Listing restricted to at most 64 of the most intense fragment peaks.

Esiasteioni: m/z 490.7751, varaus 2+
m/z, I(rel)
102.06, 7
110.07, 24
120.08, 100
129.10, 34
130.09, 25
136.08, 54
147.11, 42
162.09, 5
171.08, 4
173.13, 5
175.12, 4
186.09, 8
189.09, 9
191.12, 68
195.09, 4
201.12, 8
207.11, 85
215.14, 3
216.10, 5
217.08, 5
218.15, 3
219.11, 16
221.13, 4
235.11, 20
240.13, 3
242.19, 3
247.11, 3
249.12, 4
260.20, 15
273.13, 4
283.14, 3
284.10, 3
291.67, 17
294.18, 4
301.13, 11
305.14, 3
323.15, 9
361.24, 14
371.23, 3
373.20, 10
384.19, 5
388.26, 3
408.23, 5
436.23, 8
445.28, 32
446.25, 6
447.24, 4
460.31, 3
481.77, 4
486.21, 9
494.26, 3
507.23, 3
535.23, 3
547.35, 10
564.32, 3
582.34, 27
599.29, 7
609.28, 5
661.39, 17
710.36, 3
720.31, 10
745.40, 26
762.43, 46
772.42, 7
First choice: AFTNSVTLK
P(correct): 99%
Formula: C44H73N11O14; Calculated mass: 979.5338 Da; Error: +1.8 ppm; Matched intensity: 48%; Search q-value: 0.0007
Ions assigned: 120.08 = imm F; 129.10 = y1-H2O; 130.09 = y1-NH3; 147.11 = y1; 173.13 = internal-VT-CO; 191.12 = a2; 201.12 = internal-VT; 215.14 = internal-TL; 216.10 = internal-TN; 219.11 = b2; 221.13 = internal-FT-CO; 242.19 = y2-H2O; 249.12 = internal-FT; 260.20 = y2; 361.24 = y3; 446.25 = y8-H2O++; 460.31 = y4; 481.77 = prec-H2O++; 547.35 = y5; 661.39 = y6; 762.43 = y7

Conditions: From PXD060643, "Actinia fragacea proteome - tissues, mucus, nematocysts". Species: Actinia fragacea. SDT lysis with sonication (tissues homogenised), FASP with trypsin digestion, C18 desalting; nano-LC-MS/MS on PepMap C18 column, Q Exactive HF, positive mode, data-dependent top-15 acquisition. Digest: trypsin. Fragmentation: HCD; instrument: Q Exactive HF.